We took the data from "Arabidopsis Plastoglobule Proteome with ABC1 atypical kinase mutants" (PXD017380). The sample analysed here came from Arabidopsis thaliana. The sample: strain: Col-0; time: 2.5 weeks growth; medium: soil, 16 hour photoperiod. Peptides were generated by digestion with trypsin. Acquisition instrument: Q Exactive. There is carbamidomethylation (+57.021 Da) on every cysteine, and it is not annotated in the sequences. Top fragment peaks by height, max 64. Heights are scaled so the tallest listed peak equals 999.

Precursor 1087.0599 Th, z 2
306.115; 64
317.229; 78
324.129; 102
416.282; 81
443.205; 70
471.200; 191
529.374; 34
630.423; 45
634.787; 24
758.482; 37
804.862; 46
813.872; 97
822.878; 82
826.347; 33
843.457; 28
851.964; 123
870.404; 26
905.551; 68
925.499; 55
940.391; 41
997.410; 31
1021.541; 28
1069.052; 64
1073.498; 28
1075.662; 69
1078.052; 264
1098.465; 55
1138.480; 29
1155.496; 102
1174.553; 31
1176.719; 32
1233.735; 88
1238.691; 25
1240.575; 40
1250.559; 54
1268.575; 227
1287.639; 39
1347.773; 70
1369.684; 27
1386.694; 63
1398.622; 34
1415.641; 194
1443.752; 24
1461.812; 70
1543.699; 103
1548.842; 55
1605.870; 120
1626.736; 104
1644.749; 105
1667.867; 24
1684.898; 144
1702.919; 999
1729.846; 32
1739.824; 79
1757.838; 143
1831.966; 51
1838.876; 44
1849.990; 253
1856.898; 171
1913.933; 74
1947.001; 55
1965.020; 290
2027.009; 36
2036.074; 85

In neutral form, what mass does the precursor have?
M = (m/z − 1.00728) × 2 = 2172.105 Da.

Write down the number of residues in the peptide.
Its length is 21 residues.

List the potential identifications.
HADFPGSNNGTGLFQTIVGLK
Probability: 0.99

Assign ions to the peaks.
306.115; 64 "n/a"
317.229; 78 "n/a"
324.129; 102 "b(3)"
416.282; 81 "n/a"
443.205; 70 "a(4)"
471.200; 191 "b(4)"
529.374; 34 "y(5)"
630.423; 45 "y(6)"
634.787; 24 "b(13)++"
758.482; 37 "y(7)"
804.862; 46 "n/a"
813.872; 97 "b(16)-H2O++"
822.878; 82 "b(16)++"
826.347; 33 "b(8)"
843.457; 28 "y(17)-NH3++"
851.964; 123 "y(17)++"
870.404; 26 "b(17)-H2O++"
905.551; 68 "y(8)"
925.499; 55 "y(18)++"
940.391; 41 "b(9)"
997.410; 31 "b(10)"
1021.541; 28 "n/a"
1069.052; 64 "n/a"
1073.498; 28 "n/a"
1075.662; 69 "y(10)"
1078.052; 264 "precursor-H2O++"
1098.465; 55 "b(11)"
1138.480; 29 "n/a"
1155.496; 102 "b(12)"
1174.553; 31 "n/a"
1176.719; 32 "y(11)"
1233.735; 88 "y(12)"
1238.691; 25 "n/a"
1240.575; 40 "a(13)"
1250.559; 54 "b(13)-H2O"
1268.575; 227 "b(13)"
1287.639; 39 "n/a"
1347.773; 70 "y(13)"
1369.684; 27 "n/a"
1386.694; 63 "n/a"
1398.622; 34 "b(14)-NH3"
1415.641; 194 "b(14)"
1443.752; 24 "n/a"
1461.812; 70 "y(14)"
1543.699; 103 "b(15)"
1548.842; 55 "y(15)"
1605.870; 120 "y(16)"
1626.736; 104 "b(16)-H2O"
1644.749; 105 "b(16)"
1667.867; 24 "n/a"
1684.898; 144 "y(17)-H2O"
1702.919; 999 "y(17)"
1729.846; 32 "a(17)"
1739.824; 79 "b(17)-H2O"
1757.838; 143 "b(17)"
1831.966; 51 "y(18)-H2O"
1838.876; 44 "b(18)-H2O"
1849.990; 253 "y(18)"
1856.898; 171 "b(18)"
1913.933; 74 "b(19)"
1947.001; 55 "y(19)-H2O"
1965.020; 290 "y(19)"
2027.009; 36 "b(20)"
2036.074; 85 "y(20)"

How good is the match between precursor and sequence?
The theoretical m/z is 1087.0555, which gives an error of +4.1 ppm.

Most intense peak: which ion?
The signal at m/z 1702.919 is annotated y(17): the last 17 residues (PGSNNGTGLFQTIVGLK), charge 1+.

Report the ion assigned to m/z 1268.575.
The peak at m/z 1268.575 is the ion b(13), which here means the first 13 residues (HADFPGSNNGTGL), charge 1+.

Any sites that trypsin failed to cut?
No, none.